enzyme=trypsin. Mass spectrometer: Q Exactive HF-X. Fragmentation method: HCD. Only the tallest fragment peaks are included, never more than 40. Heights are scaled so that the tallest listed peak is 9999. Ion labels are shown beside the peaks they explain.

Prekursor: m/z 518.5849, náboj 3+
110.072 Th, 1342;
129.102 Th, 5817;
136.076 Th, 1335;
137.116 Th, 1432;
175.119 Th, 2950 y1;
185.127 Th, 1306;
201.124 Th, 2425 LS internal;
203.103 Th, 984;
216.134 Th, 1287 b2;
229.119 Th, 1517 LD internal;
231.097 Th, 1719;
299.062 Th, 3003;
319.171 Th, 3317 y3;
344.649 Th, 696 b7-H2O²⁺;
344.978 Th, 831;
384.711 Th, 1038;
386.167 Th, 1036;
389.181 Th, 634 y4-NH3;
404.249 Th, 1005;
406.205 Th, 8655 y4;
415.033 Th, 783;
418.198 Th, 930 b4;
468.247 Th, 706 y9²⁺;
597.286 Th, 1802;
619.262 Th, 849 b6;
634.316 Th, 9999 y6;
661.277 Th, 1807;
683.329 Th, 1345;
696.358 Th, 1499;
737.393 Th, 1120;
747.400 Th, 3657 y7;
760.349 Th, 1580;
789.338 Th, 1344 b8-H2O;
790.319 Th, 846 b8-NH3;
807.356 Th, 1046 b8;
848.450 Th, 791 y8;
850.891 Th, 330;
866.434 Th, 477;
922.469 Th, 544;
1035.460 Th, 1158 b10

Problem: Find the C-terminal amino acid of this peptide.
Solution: It is arginine (R).

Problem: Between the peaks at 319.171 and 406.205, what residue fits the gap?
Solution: Difference 87.034, in line with serine (S) (residue mass 87.032).

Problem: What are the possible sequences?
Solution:
- SKDSSNSTLDLSGSR (almost certain)

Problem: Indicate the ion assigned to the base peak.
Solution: m/z 634.316 is identified as y6, representing the last 6 residues (DLSGSR), charge 1+.

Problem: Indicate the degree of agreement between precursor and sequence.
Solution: Computed m/z 518.5849, giving 0.0 ppm error.

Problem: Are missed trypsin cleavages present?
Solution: It contains 1, located after K2.